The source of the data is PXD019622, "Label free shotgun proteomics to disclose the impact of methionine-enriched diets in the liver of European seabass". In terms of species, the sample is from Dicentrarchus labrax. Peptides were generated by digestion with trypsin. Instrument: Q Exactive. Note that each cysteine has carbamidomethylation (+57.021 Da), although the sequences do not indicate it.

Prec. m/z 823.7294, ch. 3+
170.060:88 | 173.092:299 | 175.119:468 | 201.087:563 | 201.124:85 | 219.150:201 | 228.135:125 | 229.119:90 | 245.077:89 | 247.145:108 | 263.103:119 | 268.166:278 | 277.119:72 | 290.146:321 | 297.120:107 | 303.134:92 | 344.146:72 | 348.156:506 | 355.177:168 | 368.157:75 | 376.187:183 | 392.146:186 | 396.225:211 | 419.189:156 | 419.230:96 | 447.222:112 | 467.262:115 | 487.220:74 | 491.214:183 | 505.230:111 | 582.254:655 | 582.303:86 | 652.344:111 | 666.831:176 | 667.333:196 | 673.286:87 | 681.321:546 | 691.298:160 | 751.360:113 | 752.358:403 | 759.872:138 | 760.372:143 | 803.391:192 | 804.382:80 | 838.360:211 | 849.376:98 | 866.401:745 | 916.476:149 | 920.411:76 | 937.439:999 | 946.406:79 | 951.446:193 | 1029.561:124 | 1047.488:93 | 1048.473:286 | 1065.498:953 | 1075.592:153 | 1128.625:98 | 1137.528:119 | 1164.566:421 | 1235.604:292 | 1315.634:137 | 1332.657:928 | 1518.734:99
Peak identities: y1 175.119; y2 290.146; y3 419.189; y4 582.254; y5 681.321; y6 752.358; y7 866.401; y8 937.439; y9 1065.498; y10 1164.566; y11 1235.604; y12 1332.657; y12^2 666.831; y13 1518.734; y13^2 759.872; b2 201.087; b3 348.156; b4 447.222; b6 691.298; b7 838.360; b8 951.446; b9 1137.528; y7-17 849.376; y8-17 920.411; y9-18 1047.488; y9-17 1048.473; y12-17 1315.634; y13-17^2 751.360; b6-18 673.286; a2 173.092; a4 419.230; int(VE-28) 201.124; int(FV-28) 219.150; int(VQ) 228.135; int(VE) 229.119; int(ED) 245.077; int(FV) 247.145; int(DF) 263.103; int(PAV) 268.166; int(EF) 277.119; int(VED) 344.146; int(WPA) 355.177; int(EFV) 376.187; int(EDF) 392.146; int(PAVQ) 396.225; int(PAVQA) 467.262; int(FVED) 491.214; int(EFVE) 505.230; y12^2 M+1 667.333; y13^2 M+1 760.372
First choice: AEFVEDFIWPAVQANAVYEDR (0.99)
Modified residues: none; Calculated monoisotopic mass: 2468.1648 Da; Error: +0.6 ppm; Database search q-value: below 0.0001; Neutral mass: 2468.166 Da; Residues the ladder does not order: A1-E2, E5-D6